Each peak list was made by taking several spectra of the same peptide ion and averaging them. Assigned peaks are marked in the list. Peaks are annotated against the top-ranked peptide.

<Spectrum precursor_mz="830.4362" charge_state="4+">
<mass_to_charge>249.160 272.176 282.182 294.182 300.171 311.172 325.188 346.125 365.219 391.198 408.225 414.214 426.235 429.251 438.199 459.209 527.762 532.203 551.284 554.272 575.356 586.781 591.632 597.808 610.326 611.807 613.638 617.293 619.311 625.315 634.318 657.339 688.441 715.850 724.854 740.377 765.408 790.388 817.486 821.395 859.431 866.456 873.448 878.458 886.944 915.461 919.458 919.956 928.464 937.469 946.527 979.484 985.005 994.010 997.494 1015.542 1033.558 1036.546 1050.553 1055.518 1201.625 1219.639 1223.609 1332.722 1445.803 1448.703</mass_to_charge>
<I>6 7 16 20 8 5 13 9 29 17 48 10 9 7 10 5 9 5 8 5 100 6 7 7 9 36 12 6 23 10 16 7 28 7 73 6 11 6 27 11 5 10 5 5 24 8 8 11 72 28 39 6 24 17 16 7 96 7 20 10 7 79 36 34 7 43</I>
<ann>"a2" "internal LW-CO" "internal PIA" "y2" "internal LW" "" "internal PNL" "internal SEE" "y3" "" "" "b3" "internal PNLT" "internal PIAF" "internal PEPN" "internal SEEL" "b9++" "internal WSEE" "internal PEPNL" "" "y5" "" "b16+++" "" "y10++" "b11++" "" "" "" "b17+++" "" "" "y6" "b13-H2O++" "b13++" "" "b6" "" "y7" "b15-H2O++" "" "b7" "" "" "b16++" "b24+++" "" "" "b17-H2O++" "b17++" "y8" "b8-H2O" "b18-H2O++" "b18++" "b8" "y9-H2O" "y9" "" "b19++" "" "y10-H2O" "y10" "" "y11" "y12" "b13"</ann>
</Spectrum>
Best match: YLHTLHTMGPAPEPNLTILWSEELPIAFK (99%)
Chemical formula: C156H236N36O42S
Explained intensity: 81%
Bonds covered: 18 of 28
Organism: Escherichia coli

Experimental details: The biological material was derived from Escherichia coli. Acquired with HCD fragmentation.